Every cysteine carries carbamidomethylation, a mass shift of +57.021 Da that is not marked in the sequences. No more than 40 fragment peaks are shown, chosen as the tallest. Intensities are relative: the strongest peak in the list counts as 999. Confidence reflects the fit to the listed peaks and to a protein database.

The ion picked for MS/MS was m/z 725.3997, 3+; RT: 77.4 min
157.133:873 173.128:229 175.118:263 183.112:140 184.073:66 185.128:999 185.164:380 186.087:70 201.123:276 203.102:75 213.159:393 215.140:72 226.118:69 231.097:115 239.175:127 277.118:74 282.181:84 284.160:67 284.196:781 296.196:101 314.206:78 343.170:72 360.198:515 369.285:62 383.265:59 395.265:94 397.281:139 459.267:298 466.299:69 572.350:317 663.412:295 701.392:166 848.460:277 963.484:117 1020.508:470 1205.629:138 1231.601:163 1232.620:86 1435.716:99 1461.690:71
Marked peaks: nothing assigned
Peptide: no confident match

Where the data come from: Protease used: trypsin. Fragment ions were generated by HCD.